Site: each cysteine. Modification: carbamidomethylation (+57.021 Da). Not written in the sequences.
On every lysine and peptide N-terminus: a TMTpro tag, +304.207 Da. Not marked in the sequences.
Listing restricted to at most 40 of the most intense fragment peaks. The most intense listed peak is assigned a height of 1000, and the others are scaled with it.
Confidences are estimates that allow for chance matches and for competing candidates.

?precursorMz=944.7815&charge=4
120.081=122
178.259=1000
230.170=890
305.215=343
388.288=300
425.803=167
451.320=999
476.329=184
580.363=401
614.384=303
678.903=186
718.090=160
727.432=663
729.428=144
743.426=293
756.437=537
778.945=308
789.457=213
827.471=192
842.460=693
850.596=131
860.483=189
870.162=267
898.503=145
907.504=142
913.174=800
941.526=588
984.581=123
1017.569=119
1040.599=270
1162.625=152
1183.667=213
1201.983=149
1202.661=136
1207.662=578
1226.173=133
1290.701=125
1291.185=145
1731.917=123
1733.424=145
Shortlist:
  KLTFEEEAYKNVNQEVVDFEK, very high
Formula: C147[13C]28H275N31[15N]8O51
Monoisotopic mass: 3775.0826 Da
Mass error: +3.8 ppm
Bond coverage: 14 of 20
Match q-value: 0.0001
Protein: Protein HTATIP2 (Htatip2, Q9Z2G9)
Measured neutral mass: 3775.097 Da
Order not fixed by the main ion series: K1-L2, F4-E5, N11-E15
Labelled peaks:
120.081,F immonium
305.215,cleaved tag
425.803,b2++
451.320,y1
476.329,b3++
580.363,y2
614.384,b5++
678.903,b6++
718.090,b10+++
727.432,y3
743.426,b7++
778.945,b8++
842.460,y4
850.596,b2
860.483,b9++
941.526,y5
1040.599,y6

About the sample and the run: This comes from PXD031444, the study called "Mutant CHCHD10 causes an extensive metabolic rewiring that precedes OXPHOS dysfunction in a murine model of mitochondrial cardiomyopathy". The biological source of the sample is Mus musculus. Sample details: material: heart. Protein cleavage by trypsin. Mass spectrometer: Orbitrap Fusion Lumos. Fragmentation method: HCD.